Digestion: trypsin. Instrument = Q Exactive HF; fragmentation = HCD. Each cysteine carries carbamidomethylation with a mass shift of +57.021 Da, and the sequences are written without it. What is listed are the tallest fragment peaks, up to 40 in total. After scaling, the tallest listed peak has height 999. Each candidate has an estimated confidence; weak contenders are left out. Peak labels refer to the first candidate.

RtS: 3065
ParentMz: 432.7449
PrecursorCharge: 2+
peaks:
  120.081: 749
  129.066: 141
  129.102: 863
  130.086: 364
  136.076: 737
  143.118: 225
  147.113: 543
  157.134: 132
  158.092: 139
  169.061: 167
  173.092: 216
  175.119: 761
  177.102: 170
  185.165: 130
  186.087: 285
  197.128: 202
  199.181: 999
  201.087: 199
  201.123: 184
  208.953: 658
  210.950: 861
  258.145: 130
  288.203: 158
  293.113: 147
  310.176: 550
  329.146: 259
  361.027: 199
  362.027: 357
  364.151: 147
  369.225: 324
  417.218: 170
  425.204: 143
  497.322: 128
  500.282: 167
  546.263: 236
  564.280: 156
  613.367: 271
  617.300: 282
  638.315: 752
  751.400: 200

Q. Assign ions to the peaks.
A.
129.10 → y1-H2O
130.09 → y1-NH3
136.08 → imm. Y
147.11 → y1
199.18 → a2
310.18 → y2
329.15 → int(GGVD)
425.20 → y3
638.32 → y6
751.40 → y7

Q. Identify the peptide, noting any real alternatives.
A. IIGGVDYK (prob. 98%)
Further peaks fit a co-eluting peptide: AEYEALAEQNR, charge 3, m/z 431.87; its peaks: y1 175.12, b2 201.09, b3 364.15, y3 417.22, y4 546.26, y5 617.30